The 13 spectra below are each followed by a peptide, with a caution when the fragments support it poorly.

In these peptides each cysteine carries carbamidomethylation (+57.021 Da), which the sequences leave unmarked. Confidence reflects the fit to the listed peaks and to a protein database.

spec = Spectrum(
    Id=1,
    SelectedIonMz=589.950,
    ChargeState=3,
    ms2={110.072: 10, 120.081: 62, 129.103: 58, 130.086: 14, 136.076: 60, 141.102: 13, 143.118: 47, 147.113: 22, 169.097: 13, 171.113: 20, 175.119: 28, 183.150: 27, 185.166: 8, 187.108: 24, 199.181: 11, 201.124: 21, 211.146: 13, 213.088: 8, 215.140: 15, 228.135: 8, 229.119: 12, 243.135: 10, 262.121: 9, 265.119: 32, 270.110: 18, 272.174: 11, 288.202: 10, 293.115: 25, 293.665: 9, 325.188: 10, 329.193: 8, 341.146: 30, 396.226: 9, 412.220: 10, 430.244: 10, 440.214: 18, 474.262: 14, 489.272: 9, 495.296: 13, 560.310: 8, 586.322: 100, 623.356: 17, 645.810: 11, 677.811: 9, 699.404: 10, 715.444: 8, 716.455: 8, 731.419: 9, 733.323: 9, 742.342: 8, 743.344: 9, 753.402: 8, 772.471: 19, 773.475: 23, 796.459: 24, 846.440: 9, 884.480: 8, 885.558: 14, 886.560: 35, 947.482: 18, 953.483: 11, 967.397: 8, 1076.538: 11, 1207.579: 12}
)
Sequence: GLLEM(+15.99)METDEKEGLR with an M+1 precursor
ID confidence: 80%
Alternatives: GLLEMM(+15.99)ETDEKEGLR with an M+1 precursor 15%
Too few site-determining ions to place the modification firmly.
Precursor neutral mass: 1766.828 Da (M+1 peak)
Interpreted peaks (first sequence):
y1: 175.119
y2: 288.202
y4: 474.262
y6: 731.419
y7: 846.440
y8: 947.482
y9: 1076.538
y10: 1207.579
y11++: 677.811
y12++: 742.342
b2: 171.113
y11-CH4SO++: 645.810
y12-H2O++: 733.323
a2: 143.118

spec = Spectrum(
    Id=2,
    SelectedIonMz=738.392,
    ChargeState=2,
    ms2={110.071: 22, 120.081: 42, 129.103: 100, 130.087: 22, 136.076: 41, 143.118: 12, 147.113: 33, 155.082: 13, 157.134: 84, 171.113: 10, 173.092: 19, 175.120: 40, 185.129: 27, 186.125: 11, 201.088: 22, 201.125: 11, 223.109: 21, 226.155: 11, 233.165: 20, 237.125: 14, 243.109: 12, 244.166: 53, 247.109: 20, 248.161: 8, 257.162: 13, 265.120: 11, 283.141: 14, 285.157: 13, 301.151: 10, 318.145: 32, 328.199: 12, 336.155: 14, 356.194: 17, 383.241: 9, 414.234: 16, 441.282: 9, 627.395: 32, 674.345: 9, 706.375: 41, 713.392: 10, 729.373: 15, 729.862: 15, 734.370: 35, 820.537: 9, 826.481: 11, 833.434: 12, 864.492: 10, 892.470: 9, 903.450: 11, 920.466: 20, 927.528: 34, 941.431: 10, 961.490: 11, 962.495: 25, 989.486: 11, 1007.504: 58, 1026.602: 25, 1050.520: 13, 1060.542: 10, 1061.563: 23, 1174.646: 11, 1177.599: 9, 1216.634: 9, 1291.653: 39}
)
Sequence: AIGGGLSSVGGGS(+27.99)STIK
ID confidence: 35%
Alternatives: AIGGGLSSVGGGSS(+27.99)TIK 35%; AIGGGLSS(+27.99)VGGGSSTIK 10%; AIGGGLSSVGGGSST(+27.99)IK 5%; something unlisted 15%
Too few site-determining ions to place the modification firmly.
Precursor neutral mass: 1474.769 Da
Interpreted peaks (first sequence):
y1: 147.113
y8: 734.370
y9: 833.434
y10: 920.466
y11: 1007.504
y13: 1177.599
y15: 1291.653
b2: 185.129
b5: 356.194
y1-H2O: 129.103
y1-NH3: 130.087
y10-NH3: 903.450
y11-H2O: 989.486
a2: 157.134
a5: 328.199
int IGGG: 285.157
int SVGG: 301.151

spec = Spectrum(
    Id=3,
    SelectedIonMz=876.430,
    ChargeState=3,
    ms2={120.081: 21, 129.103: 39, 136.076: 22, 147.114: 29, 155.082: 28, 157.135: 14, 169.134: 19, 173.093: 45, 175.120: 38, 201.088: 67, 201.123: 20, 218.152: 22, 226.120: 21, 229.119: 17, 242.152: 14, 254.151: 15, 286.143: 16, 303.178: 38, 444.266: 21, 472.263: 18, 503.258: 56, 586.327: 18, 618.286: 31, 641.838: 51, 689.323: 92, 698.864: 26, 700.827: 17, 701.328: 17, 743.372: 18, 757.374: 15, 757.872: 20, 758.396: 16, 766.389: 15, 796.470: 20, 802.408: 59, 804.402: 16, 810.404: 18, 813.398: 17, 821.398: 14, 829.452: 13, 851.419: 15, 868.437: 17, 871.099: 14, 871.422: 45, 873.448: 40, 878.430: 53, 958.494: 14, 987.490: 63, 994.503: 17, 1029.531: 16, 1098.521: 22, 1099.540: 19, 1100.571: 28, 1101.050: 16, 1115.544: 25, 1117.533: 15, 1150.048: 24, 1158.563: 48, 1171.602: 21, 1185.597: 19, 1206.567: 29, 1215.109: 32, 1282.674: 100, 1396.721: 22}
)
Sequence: AEIDNVK(+27.99)KQCANLQNAIADAEQR
ID confidence: 45%
Alternatives: AEIDNVKK(+27.99)QCANLQNAIADAEQR 40%
Too few site-determining ions to place the modification firmly.
Precursor neutral mass: 2626.268 Da
Interpreted peaks (first sequence):
y1: 175.120
y2: 303.178
y4: 503.258
y5: 618.286
y6: 689.323
y7: 802.408
y8: 873.448
y9: 987.490
y10: 1115.544
b2: 201.088
a2: 173.093

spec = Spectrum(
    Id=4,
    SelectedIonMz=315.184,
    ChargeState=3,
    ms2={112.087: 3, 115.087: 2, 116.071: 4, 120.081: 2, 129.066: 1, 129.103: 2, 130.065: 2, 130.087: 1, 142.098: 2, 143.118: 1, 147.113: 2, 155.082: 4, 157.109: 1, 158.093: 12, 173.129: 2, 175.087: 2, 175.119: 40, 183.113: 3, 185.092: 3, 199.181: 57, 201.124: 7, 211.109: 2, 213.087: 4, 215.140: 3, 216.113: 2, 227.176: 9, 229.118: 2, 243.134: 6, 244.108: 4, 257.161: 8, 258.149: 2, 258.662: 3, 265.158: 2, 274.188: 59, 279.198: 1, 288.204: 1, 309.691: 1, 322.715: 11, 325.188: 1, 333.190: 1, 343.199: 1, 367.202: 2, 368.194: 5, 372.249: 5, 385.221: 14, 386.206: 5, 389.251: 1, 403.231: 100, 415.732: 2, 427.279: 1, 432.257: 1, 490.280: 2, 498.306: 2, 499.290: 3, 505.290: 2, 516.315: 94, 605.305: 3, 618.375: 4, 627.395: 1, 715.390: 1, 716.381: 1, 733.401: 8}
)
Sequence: LPDLW(+15.99)RK
ID confidence: 40%
Alternatives: something unlisted 60%
Precursor neutral mass: 942.530 Da
Interpreted peaks:
y1: 147.113
y3: 505.290
y4: 618.375
y4++: 309.691
y5: 733.401
y5++: 367.202
y6++: 415.732
y1-H2O: 129.103
y1-NH3: 130.087
y5-H2O: 715.390
y5-NH3: 716.381
imm(R-NH3): 112.087

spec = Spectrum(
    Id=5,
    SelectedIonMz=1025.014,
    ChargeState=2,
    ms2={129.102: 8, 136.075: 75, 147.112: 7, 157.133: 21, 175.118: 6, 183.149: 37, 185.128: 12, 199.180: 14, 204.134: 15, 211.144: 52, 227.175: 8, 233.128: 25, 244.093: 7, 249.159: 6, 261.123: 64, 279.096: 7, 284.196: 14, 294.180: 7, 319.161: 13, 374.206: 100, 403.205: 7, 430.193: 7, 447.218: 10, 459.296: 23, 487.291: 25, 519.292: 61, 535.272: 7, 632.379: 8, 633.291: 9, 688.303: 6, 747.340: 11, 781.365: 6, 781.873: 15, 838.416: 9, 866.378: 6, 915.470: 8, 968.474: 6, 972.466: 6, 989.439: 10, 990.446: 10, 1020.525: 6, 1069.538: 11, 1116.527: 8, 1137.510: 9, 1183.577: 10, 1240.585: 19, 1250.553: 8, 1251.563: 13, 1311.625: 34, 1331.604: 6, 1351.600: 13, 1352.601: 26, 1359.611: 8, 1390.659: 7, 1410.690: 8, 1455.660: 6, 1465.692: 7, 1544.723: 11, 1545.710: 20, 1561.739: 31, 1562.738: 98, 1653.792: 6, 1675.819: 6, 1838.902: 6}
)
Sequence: IPYLPITNFN(+0.98)QNWQDGK
ID confidence: 55%
Alternatives: IPYLPITNFNQ(+0.98)NWQDGK 35%; IPYLPITNFNQN(+0.98)WQDGK 5%
Too few site-determining ions to place the modification firmly.
Precursor neutral mass: 2048.013 Da
Interpreted peaks (first sequence):
y1: 147.112
y2: 204.134
y3: 319.161
y4: 447.218
y5: 633.291
y6: 747.340
y8: 990.446
y9: 1137.510
y10: 1251.563
y11: 1352.601
y12: 1465.692
y13: 1562.738
y13++: 781.873
y14: 1675.819
y14++: 838.416
y15: 1838.902
y16++: 968.474
b2: 211.144
b3: 374.206
b4: 487.291
y1-H2O: 129.102
y4-NH3: 430.193
y13-H2O: 1544.723
y13-NH3: 1545.710
a2: 183.149
int N(+0.98)Q: 244.093
imm(Y): 136.075

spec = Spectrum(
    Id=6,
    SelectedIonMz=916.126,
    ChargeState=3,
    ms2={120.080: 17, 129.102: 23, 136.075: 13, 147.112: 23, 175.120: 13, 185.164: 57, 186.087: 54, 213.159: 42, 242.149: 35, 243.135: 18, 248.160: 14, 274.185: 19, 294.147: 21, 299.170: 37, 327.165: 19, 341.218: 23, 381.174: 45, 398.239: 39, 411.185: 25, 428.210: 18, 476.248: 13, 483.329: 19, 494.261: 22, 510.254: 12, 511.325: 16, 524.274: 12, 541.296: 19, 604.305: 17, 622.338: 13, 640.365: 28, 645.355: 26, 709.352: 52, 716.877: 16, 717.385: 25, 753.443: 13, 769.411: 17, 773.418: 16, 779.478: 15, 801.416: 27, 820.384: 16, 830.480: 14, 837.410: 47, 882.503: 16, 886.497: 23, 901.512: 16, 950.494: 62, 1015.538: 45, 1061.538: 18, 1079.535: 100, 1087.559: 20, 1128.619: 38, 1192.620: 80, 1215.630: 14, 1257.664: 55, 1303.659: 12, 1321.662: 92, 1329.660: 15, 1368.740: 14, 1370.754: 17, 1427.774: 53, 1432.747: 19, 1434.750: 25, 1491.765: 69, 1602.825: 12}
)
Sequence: GQVGGQ(+0.98)VSVEVDSAPGTDLAKILSDM(+15.99)R
ID confidence: 20%
Alternatives: GQVGGQVSVEVDSAPGTDLAKILSDM(+15.99)R with an M+1 precursor 10%; GQVGGQVSVEVDSAP(+15.99)GTDLAKILSDMR with an M+1 precursor 10%; something unlisted 60%
Precursor neutral mass: 2745.356 Da
Interpreted peaks (first sequence):
y1: 175.120
y13: 1432.747
y13++: 716.877
b2: 186.087
y13-CH4SO: 1368.740
y13++ isotope: 717.385

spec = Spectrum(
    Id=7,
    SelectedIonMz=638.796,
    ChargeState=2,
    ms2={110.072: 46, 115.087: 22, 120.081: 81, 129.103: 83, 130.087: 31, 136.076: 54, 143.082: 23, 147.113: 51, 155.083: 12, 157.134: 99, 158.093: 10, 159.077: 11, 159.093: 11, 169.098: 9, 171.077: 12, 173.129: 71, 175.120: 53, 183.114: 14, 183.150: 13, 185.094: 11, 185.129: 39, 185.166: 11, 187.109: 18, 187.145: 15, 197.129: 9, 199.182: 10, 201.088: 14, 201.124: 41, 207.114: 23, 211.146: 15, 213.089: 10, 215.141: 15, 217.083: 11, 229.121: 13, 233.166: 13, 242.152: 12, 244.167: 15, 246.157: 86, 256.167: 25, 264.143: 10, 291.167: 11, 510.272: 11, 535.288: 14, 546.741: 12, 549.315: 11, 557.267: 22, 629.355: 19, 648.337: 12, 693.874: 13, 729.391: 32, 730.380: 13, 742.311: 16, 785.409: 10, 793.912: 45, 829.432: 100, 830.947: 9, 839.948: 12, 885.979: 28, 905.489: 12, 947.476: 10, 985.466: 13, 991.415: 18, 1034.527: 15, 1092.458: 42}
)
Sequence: AITGFDDPFSGK plus a sodium ion in place of a proton (+21.982 Da), site not determined
ID confidence: 40%
Alternatives: something unlisted 60%
Precursor neutral mass: 1275.577 Da
Interpreted peaks:
y1: 147.113
y3: 291.167
y5: 535.288
y9: 991.415
y10: 1092.458
y10++: 546.741
b2: 185.129
b7: 742.311
y1-H2O: 129.103
y1-NH3: 130.087
y2-NH3: 187.109
a2: 157.134
imm(F): 120.081

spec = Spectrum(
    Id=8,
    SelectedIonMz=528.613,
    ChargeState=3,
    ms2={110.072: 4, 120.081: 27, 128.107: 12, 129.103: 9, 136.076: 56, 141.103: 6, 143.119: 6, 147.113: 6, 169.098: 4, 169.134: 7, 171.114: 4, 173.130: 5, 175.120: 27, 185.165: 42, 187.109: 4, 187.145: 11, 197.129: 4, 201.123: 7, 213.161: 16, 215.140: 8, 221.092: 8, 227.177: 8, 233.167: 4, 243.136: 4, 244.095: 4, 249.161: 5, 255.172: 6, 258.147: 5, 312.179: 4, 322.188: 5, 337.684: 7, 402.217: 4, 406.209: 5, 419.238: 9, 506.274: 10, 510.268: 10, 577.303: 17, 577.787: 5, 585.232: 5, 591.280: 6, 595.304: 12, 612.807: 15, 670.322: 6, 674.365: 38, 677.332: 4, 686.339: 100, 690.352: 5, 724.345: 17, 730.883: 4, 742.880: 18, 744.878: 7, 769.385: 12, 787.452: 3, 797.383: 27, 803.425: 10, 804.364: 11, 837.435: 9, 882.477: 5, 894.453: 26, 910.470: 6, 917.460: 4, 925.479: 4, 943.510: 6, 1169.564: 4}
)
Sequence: VLFASQEIPASPFR, carrying a sodium ion in place of a proton (+21.982 Da) at an undetermined site
ID confidence: 90%
Alternatives: none
Precursor neutral mass: 1582.817 Da
Interpreted peaks:
y1: 175.120
y2: 322.188
y3: 419.238
y4: 506.274
y6: 674.365
y6++: 337.684
y7: 787.452
y11++: 612.807
y12++: 686.339
y13++: 742.880
b2: 213.161
b7: 797.383
b8: 910.470
y3-NH3: 402.217
y12-H2O++: 677.332
a2: 185.165
a7: 769.385
a8: 882.477
int PA-CO: 141.103
int PA: 169.098
imm(F): 120.081

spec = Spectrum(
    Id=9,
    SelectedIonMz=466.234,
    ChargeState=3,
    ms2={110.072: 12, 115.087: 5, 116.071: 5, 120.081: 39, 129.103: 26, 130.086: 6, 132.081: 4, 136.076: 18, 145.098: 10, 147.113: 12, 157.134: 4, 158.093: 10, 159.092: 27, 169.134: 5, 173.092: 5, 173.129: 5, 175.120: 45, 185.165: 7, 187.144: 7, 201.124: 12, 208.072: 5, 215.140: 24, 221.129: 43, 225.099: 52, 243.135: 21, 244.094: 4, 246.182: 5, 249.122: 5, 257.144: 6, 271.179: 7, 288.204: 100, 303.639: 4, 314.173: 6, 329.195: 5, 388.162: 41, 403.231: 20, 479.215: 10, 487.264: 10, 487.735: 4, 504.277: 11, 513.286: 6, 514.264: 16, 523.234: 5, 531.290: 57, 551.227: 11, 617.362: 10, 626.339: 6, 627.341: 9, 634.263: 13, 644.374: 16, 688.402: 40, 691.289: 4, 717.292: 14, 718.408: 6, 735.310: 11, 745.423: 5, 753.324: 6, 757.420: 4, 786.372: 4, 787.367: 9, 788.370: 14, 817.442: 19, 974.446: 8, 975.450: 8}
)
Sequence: SHYYTTIQDLR
ID confidence: 99%
Alternatives: none
Theoretical neutral mass: 1395.6783 Da; Precursor neutral mass: 1395.680 Da
Interpreted peaks:
y1: 175.120
y2: 288.204
y3: 403.231
y4: 531.290
y5: 644.374
y6: 745.423
b2: 225.099
b3: 388.162
b4: 551.227
b6: 753.324
y1-NH3: 158.093
y2-NH3: 271.179
y4-NH3: 514.264
y4-H2O++: 257.144
b5-H2O: 634.263
b6-H2O: 735.310
a4: 523.234
int TI-CO: 187.144
int TI: 215.140
int QD: 244.094
imm(H): 110.072
imm(Y): 136.076

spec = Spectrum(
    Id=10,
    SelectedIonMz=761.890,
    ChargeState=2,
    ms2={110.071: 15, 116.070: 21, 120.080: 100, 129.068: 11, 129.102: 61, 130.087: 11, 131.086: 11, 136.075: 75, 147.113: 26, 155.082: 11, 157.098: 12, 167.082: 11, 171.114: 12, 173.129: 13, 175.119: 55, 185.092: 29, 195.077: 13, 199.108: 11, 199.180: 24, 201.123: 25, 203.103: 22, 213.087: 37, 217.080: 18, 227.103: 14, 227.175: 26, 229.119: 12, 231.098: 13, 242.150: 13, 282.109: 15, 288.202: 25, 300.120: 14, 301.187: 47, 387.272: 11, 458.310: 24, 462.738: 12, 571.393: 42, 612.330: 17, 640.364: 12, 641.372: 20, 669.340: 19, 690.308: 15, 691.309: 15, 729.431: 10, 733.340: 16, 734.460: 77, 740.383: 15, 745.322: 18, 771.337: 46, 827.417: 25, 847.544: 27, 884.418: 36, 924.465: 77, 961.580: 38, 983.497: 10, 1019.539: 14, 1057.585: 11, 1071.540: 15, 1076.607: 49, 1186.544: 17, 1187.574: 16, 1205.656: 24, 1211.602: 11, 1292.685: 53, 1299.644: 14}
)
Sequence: (+42.01)-TSSEDNLYLAVLR
ID confidence: 85%
Alternatives: something unlisted 15%
Theoretical neutral mass: 1521.7675 Da; Precursor neutral mass: 1521.765 Da
Interpreted peaks:
y1: 175.119
y2: 288.202
y3: 387.272
y4: 458.310
y5: 571.393
y6: 734.460
y7: 847.544
y8: 961.580
y9: 1076.607
y10: 1205.656
y11: 1292.685
b2: 231.098
b2-H2O: 213.087
b3-H2O: 300.120
a1: 116.070
a2: 203.103
imm(Y): 136.075

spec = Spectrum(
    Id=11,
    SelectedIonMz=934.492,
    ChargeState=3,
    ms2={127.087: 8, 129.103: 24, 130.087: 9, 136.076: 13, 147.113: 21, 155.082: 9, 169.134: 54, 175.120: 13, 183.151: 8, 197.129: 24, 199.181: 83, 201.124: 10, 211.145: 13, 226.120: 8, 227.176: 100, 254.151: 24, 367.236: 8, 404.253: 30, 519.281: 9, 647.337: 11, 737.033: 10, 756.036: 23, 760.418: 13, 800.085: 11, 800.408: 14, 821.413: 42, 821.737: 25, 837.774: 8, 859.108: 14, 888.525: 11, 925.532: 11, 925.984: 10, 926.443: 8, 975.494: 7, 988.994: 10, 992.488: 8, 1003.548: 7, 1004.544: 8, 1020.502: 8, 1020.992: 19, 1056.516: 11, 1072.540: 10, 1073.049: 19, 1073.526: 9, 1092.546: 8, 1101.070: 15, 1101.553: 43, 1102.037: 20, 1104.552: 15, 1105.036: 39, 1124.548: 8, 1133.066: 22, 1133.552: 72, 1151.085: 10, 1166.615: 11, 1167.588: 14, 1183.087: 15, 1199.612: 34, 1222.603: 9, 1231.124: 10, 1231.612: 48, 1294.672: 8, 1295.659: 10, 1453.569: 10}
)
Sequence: LILPVGPAGGN(+0.98)QM(+15.99)LEQYDKLQDGSIK
ID confidence: 45%
Alternatives: LILPVGPAGGNQM(+15.99)LEQ(+0.98)YDKLQDGSIK 20%; LILPVGPAGGNQ(+0.98)M(+15.99)LEQYDKLQDGSIK 20%
Too few site-determining ions to place the modification firmly.
Precursor neutral mass: 2800.454 Da
Interpreted peaks (first sequence):
y1: 147.113
y4: 404.253
y5: 519.281
y6: 647.337
y7: 760.418
y8: 888.525
y9: 1003.548
y10: 1166.615
y11: 1294.672
y17++: 992.488
y18++: 1020.992
y19++: 1056.516
y20++: 1105.036
y21++: 1133.552
y22++: 1183.087
y23++: 1231.612
y24+++: 859.108
b2: 227.176
b22++: 1199.612
y1-H2O: 129.103
y1-NH3: 130.087
y18-CH4SO++: 988.994
y21-CH4SO++: 1101.553
y21-H2O++: 1124.548
y22-CH4SO++: 1151.085
y23-H2O++: 1222.603
a2: 199.181
int GP-CO: 127.087
int GP: 155.082
int PV-CO: 169.134
int LP-CO: 183.151
int PV: 197.129
int SI: 201.124
int LP: 211.145
int GPA: 226.120
int PVG: 254.151
int LPVG: 367.236
imm(Y): 136.076
y9 isotope: 1004.544

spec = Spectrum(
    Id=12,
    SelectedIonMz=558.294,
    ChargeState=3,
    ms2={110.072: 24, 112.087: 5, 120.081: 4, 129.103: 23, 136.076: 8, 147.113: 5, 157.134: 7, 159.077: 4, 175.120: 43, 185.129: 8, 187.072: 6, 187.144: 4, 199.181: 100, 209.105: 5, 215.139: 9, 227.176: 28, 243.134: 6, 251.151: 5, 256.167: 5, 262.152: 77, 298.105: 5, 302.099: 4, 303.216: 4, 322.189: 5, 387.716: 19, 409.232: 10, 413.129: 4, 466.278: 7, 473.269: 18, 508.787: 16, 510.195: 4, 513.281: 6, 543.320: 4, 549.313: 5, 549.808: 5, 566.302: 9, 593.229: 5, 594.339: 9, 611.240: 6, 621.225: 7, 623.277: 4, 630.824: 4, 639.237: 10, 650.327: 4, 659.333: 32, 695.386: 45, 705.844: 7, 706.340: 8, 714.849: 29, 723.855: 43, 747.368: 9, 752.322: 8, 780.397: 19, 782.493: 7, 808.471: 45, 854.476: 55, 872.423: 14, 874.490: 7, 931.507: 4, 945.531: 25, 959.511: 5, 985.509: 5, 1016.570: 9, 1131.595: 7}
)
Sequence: LLEGEDAHLTQYK(+27.99)K
ID confidence: 80%
Alternatives: something unlisted 20%
Precursor neutral mass: 1671.860 Da
Interpreted peaks:
y1: 147.113
y3: 466.278
y4: 594.339
y5: 695.386
y6: 808.471
y7: 945.531
y7++: 473.269
y8: 1016.570
y8++: 508.787
y9: 1131.595
y9++: 566.302
y10++: 630.824
y11++: 659.333
y12++: 723.855
y13++: 780.397
b2: 227.176
y1-H2O: 129.103
y11-H2O++: 650.327
y12-H2O++: 714.849
a2: 199.181
int EG-CO: 159.077
int EG: 187.072
int AH: 209.105
int AHL: 322.189
imm(H): 110.072
imm(Y): 136.076

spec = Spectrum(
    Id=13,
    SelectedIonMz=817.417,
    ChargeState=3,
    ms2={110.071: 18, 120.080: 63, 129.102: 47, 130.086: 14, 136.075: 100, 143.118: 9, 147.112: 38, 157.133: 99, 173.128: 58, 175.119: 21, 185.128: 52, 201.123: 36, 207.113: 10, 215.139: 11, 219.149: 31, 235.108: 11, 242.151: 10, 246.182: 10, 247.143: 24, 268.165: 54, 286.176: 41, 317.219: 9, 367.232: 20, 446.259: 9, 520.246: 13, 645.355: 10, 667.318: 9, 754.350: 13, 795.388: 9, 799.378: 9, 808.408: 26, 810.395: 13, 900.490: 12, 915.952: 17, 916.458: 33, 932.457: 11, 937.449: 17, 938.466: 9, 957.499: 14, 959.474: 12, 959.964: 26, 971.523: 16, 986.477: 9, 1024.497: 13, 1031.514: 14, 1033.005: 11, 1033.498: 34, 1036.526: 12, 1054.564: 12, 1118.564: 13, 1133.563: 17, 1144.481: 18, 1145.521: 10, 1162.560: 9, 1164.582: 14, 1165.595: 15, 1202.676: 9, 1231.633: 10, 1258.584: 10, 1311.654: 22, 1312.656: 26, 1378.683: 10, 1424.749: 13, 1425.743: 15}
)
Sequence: AITVFSPDGHLFQVEYAQEAVK with an M+1 precursor
ID confidence: 80%
Alternatives: something unlisted 20%
Precursor neutral mass: 2449.229 Da (M+1 peak)
Interpreted peaks:
y1: 147.112
y2: 246.182
y3: 317.219
y4: 446.259
y6: 645.355
y7: 808.408
y8: 937.449
y9: 1036.526
y10: 1164.582
y11: 1311.654
y12: 1424.749
y16++: 915.952
y17++: 959.474
y18++: 1033.005
b2: 185.128
b3: 286.176
b17++: 938.466
y1-H2O: 129.102
y1-NH3: 130.086
y18-NH3++: 1024.497
b3-H2O: 268.165
b4-H2O: 367.232
a2: 157.133
int TV-CO: 173.128
int TV: 201.123
int FS-CO: 207.113
int IT: 215.139
int VF-CO: 219.149
int FS: 235.108
int VF: 247.143
int PDGHLF: 667.318
imm(H): 110.071
imm(F): 120.080
imm(Y): 136.075
y16++ isotope: 916.458
y18++ isotope: 1033.498
y10 isotope: 1165.595
y11 isotope: 1312.656
y12 isotope: 1425.743

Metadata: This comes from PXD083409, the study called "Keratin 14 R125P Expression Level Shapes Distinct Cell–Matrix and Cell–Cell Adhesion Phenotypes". Source organism: Homo sapiens. The sample: material: integrin adhesion complexes from keratinocytes; time: 72 h culture; extract: DTBP-crosslinked integrin adhesion complex isolation, in-gel trypsin digestion. Digestion enzyme: trypsin. The measurements were made on Q Exactive HF.